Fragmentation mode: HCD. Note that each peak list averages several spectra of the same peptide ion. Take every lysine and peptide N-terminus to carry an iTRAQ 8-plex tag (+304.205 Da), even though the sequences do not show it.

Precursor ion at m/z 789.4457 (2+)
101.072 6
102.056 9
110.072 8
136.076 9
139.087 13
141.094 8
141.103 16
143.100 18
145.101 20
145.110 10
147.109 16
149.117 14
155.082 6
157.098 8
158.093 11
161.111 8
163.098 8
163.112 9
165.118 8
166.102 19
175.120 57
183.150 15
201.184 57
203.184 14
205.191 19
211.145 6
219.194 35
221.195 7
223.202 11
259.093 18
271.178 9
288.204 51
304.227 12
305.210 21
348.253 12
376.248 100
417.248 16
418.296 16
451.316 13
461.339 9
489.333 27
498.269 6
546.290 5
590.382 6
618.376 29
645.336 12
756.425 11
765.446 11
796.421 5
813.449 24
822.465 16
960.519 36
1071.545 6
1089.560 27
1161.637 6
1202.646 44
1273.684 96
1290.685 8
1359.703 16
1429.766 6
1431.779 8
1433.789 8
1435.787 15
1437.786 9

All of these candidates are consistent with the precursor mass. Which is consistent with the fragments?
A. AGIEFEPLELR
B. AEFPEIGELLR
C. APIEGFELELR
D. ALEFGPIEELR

Candidate D.

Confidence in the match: 0.99
Identified fragments: y1 (175.120), y2 (288.204), y3 (417.248), y4 (546.290), y6 (756.425), y7 (813.449), y8 (960.519), y9 (1089.560), y10 (1202.646), b1 (376.248), b2 (489.333), b3 (618.376), b4 (765.446), b5 (822.465), b8 (1161.637), b9 (1290.685), y1-NH3 (158.093), y2-NH3 (271.178), y7-NH3 (796.421), y9-H2O (1071.545), a1 (348.253), a2 (461.339), a3 (590.382), GP internal (155.082), PI-CO internal (183.150), PI internal (211.145), EE internal (259.093), immonium E (102.056), cleaved tag (305.210)